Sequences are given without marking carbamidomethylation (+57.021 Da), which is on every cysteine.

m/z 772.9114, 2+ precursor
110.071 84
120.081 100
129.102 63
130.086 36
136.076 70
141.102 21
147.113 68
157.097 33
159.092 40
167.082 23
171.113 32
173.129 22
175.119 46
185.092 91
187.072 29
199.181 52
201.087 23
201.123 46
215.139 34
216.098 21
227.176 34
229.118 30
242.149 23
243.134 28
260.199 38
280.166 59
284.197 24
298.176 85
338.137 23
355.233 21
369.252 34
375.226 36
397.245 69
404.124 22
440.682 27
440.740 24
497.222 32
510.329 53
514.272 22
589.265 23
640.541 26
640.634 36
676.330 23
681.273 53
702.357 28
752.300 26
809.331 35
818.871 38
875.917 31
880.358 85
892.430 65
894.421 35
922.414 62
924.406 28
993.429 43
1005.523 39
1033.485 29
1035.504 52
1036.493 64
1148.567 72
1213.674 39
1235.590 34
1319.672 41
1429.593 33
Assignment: PSIVLLLQCDMQK - 0.99
Modifications: only the fixed ones
Elemental formula: C67H117N17O20S2
Matched intensity: 32%
Backbone bonds with an ion: 8 of 12
Protein: Hippocalcin-like protein 4 (Hpcal4, Q8BGZ1)
Species: Mus musculus
Peptide ends: one end was not made by the enzyme
Assigned peaks: 147.113 y1, 681.273 y5, 809.331 y6, 922.414 y7, 1035.504 y8, 185.092 b2, 298.176 b3, 397.245 b4, 510.329 b5, 129.102 y1-H2O, 130.086 y1-NH3, 167.082 b2-H2O, 280.166 b3-H2O, 157.097 a2, 369.252 a4, 355.233 LLQ internal, 404.124 QCD internal

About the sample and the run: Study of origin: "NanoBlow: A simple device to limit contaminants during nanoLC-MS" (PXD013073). Species of origin: Mus musculus. Recorded for this sample: material: brain tryptic digest; dose: 100 ng peptide injected. Protease: trypsin. Instrument = Q Exactive; fragmentation = HCD.